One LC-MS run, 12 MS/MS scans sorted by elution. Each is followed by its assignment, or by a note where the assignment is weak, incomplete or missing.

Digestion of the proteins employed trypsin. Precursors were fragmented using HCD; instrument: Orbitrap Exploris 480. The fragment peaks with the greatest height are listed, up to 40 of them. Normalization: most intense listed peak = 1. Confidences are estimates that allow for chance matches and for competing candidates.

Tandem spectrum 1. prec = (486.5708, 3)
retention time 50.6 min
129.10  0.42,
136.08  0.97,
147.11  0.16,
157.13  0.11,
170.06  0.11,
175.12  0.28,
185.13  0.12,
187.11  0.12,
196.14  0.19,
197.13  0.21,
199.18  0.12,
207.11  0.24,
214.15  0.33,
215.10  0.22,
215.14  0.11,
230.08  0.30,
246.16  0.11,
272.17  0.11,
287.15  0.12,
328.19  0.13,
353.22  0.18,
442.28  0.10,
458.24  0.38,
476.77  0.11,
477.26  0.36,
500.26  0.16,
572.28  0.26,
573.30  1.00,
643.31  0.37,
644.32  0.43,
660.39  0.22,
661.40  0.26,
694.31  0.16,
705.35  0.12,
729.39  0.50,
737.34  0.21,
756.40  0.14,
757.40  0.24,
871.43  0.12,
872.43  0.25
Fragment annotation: y1 at 175.12 | y7 at 705.35
Top hit: QGGNPEAVSSAVADR
How sure: 60%
Probably mixed in: VDIANPEGR/2 at m/z 485.75, with b2 at 215.10 | b3 at 328.19 | y4 at 458.24 | y5 at 572.28 | y6 at 643.31 | y7 at 756.40 | y8 at 871.43

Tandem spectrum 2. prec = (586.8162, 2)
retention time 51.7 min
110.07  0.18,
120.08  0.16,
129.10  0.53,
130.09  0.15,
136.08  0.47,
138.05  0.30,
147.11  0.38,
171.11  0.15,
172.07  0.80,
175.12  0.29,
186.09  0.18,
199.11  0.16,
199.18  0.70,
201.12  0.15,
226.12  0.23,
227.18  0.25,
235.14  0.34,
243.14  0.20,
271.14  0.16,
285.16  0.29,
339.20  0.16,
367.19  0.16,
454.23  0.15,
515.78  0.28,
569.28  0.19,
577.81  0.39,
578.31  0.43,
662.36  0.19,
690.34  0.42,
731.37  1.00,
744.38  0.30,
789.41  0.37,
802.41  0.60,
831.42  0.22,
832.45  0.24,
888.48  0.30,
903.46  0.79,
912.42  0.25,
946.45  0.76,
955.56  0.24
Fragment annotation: y1-H2O at 129.10 | y1-NH3 at 130.09 | y1 at 147.11 | y10++ at 515.78 | parent-H2O++ at 577.81 | parent-NH3++ at 578.31 | y6 at 662.36 | y7-NH3 at 744.38 | y8 at 832.45
Top hit: AAPTAVVM[Oxidation]PATK
How sure: 75%
Other contenders: LIDSPANSEVK (prob. 10%)
Probably mixed in: GNVTAPQEVMK/2 at m/z 587.29, with b2 at 172.07 | b3 at 271.14 | y6 at 731.37 | y7 at 802.41 | y8 at 903.46

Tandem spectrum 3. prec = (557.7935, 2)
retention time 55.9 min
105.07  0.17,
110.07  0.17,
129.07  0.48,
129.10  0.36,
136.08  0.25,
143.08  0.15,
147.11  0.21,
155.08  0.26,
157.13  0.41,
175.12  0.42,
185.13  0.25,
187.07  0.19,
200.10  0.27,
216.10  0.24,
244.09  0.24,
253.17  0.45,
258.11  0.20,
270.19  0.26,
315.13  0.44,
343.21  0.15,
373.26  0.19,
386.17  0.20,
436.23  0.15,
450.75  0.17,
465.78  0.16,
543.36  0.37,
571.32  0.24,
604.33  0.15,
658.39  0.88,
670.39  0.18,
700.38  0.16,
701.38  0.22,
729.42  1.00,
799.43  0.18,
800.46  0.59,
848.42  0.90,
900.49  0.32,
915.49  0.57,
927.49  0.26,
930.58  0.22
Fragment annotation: b2 at 129.07 | int AA at 143.08 | y1 at 175.12 | int AD at 187.07 | b3 at 200.10 | int GAD at 244.09 | int ADA at 258.11 | b4 at 315.13 | y3 at 373.26 | b5 at 386.17 | y5 at 543.36 | y6 at 658.39 | y7 at 729.42 | y8 at 800.46 | y9 at 915.49
Top hit: AGADAADAVVVR
How sure: 99%
Mass error: -4.8 ppm

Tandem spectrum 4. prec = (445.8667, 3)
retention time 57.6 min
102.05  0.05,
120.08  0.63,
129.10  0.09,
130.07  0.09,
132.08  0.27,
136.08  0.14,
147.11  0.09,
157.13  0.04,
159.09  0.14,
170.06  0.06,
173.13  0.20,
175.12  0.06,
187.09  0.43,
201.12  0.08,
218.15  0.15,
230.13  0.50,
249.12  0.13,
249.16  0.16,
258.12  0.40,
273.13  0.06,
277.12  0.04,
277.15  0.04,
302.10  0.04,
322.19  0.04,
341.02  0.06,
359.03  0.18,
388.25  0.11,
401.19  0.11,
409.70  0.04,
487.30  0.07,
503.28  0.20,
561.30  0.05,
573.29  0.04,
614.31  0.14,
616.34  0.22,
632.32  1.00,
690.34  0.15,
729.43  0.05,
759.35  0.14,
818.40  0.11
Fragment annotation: immonium E at 102.05 | immonium F at 120.08 | immonium W at 159.09 | y1 at 175.12 | y3++ at 230.13 | a2 at 249.12 | b2 at 277.12 | y2 at 322.19 | y4 at 573.29 | y6 at 759.35
Top hit: FENWGENHFR
How sure: 99%
Mass error: -0.7 ppm
Probably mixed in: AWEDGLAK/2 at m/z 445.22, with y1 at 147.11 | y2 at 218.15 | b2 at 258.12 | y4 at 388.25 | y5 at 503.28 | y6 at 632.32 | y7 at 818.40

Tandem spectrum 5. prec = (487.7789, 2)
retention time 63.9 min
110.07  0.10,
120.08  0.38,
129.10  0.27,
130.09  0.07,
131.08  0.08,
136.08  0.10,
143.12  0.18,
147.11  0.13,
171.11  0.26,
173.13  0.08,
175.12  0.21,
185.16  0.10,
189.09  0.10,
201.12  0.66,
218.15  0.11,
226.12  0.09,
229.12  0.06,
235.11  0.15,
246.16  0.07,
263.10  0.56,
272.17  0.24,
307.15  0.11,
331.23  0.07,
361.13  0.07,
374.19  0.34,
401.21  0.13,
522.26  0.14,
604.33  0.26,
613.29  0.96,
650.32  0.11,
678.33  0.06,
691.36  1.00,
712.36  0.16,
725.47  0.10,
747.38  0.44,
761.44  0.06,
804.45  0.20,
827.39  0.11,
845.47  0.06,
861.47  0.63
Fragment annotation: y1-H2O at 129.10 | y1-NH3 at 130.09 | a2 at 143.12 | y1 at 147.11 | b2 at 171.11 | y2-NH3 at 201.12 | y2 at 218.15 | y3 at 331.23 | int SSAD at 361.13 | y6 at 604.33 | y7 at 691.36 | y8 at 804.45 | y9 at 861.47
Top hit: LGISSADIAK
How sure: 99%
Mass error: -1.2 ppm

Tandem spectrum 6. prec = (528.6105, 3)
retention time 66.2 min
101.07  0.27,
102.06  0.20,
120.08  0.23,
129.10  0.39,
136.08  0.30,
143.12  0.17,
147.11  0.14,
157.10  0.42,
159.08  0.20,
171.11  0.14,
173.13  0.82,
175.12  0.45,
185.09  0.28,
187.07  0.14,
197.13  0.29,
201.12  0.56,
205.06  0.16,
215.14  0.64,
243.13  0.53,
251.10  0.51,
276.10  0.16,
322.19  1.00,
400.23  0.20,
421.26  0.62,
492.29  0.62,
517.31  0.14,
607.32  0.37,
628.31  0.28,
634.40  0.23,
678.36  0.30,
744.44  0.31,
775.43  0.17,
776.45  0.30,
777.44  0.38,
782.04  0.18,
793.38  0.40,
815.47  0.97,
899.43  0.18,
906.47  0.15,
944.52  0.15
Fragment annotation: immonium Q at 101.07 | y1 at 175.12 | y3 at 400.23 | y5 at 628.31 | y8 at 899.43
Top hit: SSQVAVLGDVNNPQR
How sure: 90%
Mass error: +2.1 ppm

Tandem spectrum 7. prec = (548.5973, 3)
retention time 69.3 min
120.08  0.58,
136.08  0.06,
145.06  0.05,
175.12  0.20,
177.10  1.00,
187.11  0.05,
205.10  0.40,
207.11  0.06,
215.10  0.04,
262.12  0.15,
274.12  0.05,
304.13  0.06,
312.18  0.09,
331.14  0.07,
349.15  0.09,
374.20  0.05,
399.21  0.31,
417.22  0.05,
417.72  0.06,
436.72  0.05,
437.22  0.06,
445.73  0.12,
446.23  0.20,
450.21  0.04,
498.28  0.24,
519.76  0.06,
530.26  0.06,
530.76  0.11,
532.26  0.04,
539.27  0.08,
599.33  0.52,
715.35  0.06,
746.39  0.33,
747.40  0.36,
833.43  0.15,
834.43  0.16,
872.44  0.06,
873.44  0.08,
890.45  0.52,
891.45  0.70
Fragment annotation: immonium F at 120.08 | a2 at 187.11 | b2 at 215.10 | y12++ at 715.35
Top hit: VDPDGNIHQFITC[Carbamidomethyl]K
How sure: 60%

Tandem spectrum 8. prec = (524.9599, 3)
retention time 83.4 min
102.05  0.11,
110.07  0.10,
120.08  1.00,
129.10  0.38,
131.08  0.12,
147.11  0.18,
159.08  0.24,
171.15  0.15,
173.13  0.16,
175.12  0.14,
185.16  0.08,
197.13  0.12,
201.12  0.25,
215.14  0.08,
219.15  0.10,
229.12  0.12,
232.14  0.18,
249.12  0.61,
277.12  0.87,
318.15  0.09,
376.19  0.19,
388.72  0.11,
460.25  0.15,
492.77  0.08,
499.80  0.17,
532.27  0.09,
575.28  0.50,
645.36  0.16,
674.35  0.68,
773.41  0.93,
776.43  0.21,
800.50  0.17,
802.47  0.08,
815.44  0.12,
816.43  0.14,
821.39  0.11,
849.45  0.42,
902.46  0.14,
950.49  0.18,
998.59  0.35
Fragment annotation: immonium E at 102.05 | y1-H2O at 129.10 | a2 at 131.08 | y1 at 147.11 | b2 at 159.08 | y9++ at 499.80 | y7 at 802.47 | y9 at 998.59
Top hit: TGSMVVPVKIDGLEK
How sure: 90%
Mass error: -0.9 ppm
Probably mixed in: FEVVDLDGR/2 at m/z 525.27, with y1 at 175.12 | y2 at 232.14 | b2 at 277.12 | b3 at 376.19 | y4 at 460.25 | y5 at 575.28 | y6 at 674.35 | y7 at 773.41 | y8 at 902.46

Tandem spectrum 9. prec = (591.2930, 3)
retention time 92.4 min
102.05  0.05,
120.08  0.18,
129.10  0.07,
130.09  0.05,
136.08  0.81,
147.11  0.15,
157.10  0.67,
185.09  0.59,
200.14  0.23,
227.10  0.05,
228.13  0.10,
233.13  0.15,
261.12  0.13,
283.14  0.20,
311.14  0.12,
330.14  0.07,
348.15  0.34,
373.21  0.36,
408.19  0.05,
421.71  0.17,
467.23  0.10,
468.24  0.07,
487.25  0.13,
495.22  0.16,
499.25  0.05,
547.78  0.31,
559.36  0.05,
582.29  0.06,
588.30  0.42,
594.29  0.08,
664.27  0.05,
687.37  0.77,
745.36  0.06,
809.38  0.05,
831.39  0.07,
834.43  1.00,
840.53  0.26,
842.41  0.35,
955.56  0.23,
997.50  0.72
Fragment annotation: immonium E at 102.05 | immonium F at 120.08 | y1-H2O at 129.10 | y1-NH3 at 130.09 | y1 at 147.11 | y8++ at 421.71 | y4-NH3 at 467.23 | y7 at 745.36 | b8 at 831.39 | y8 at 842.41
Top hit: FSEPDLAAVPGFGEAHK
How sure: 90%
Mass error: -0.3 ppm

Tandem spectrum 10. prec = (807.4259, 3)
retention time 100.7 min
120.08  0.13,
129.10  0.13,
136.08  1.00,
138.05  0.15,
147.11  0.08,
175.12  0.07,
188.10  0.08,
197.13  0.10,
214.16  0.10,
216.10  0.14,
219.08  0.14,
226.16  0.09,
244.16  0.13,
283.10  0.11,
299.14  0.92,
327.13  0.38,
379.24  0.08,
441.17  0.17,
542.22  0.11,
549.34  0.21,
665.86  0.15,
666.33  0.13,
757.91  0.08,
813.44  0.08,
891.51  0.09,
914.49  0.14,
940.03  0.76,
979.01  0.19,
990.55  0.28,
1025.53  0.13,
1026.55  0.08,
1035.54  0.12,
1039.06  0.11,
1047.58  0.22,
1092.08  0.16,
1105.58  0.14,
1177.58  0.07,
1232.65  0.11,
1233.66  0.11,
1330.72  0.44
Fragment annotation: y1-H2O at 129.10 | immonium Y at 136.08 | y1 at 147.11 | int NT-CO at 188.10 | int VP at 197.13 | int NT at 216.10 | int PK at 226.16 | y5++ at 244.16 | a2 at 299.14 | b2 at 327.13 | int PPAI at 379.24 | b3 at 441.17 | b4 at 542.22 | int PPAIAV at 549.34 | y13++ at 665.86 | y18++ at 891.51 | y19++ at 940.03 | y10 at 990.55 | y21-NH3++ at 1039.06 | y21++ at 1047.58 | y11 at 1105.58 | y12 at 1233.66 | y13 at 1330.72
Top hit: YYNTPPAIAVPKDSTISDVAGLK
How sure: 90%
Mass error: -3.1 ppm

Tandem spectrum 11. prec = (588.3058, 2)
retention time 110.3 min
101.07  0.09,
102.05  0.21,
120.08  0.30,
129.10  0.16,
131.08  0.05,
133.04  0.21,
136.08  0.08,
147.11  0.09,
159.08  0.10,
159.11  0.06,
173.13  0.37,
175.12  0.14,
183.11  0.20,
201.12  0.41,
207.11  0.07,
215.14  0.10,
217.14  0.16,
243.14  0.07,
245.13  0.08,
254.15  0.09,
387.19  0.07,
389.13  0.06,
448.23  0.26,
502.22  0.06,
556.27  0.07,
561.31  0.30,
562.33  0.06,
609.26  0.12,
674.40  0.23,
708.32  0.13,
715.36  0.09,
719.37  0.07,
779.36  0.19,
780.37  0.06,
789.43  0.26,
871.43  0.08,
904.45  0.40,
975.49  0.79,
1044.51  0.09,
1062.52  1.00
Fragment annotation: int SA-CO at 131.08 | int SA at 159.08 | a2 at 173.13 | y1 at 175.12 | b2-H2O at 183.11 | b2 at 201.12 | b3-H2O at 254.15 | b4 at 387.19 | y3 at 448.23 | y4 at 561.31 | y5 at 674.40 | y6 at 789.43 | y7 at 904.45 | y8 at 975.49 | y9-H2O at 1044.51 | y9 at 1062.52
Top hit: ISADDLLSWR
How sure: 99%
Mass error: -1.0 ppm

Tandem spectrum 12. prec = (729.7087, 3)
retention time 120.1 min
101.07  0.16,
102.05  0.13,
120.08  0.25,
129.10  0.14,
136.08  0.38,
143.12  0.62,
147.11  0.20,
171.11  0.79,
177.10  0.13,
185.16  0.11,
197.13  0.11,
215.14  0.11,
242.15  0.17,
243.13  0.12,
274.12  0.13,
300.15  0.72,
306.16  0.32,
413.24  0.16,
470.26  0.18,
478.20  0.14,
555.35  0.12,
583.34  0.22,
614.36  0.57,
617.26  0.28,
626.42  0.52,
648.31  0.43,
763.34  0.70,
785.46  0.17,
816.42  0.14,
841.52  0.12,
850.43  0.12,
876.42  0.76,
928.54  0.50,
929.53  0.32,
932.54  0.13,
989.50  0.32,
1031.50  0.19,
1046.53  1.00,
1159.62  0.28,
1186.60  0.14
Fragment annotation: immonium Q at 101.07 | immonium F at 120.08 | y1-H2O at 129.10 | immonium Y at 136.08 | y1 at 147.11 | a2 at 177.10 | b3-H2O at 274.12 | y6 at 626.42 | y8 at 841.52 | y9 at 928.54
Top hit: GFSLGAFDSDYVSSQPVGILK
How sure: 60%
Probably mixed in: GLELGLIDGLGDMR/2 at m/z 729.88, with b2 at 171.11 | b3 at 300.15 | y2 at 306.16 | b4 at 413.24 | b5 at 470.26 | b6 at 583.34 | y6 at 648.31 | y7 at 763.34 | y8 at 876.42 | y10 at 1046.53 | y11 at 1159.62